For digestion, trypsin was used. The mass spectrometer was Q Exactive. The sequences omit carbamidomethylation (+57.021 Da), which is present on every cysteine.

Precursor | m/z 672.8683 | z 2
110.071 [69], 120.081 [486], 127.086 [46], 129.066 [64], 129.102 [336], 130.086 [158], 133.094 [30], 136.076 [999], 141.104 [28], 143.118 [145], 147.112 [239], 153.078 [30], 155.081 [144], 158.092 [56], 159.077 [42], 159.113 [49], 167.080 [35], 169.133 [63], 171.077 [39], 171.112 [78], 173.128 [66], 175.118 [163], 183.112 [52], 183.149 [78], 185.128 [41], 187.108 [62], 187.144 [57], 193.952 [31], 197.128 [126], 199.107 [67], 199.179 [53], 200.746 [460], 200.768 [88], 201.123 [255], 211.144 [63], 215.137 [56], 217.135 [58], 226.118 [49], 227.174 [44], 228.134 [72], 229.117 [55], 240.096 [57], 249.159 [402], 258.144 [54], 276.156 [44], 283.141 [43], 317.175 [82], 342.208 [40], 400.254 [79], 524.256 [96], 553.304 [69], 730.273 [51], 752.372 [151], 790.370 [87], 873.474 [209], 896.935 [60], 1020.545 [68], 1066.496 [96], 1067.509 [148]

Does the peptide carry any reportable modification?
Modifications to report: none.

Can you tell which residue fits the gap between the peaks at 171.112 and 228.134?
gap=57.022; residue=glycine (G); residue mass=57.021

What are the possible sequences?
{"VAGPFGQWLIEK": "99%"}

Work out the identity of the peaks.
mz,ion
120.08,imm F
129.10,y1-H2O
130.09,y1-NH3
143.12,a2
147.11,y1
171.11,b2
226.12,internal AGP
228.13,b3
258.14,y2-H2O
276.16,y2
873.47,y7
1020.55,y8

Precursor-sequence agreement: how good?
A theoretical m/z of 672.8692 puts the error at -1.3 ppm.

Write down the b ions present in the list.
b2 and b3.

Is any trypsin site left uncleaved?
None.

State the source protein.
1-acylglycerol-3-phosphate O-acyltransferase ABHD5 (552611, A0A7M7TFX6), residues 209 to 220.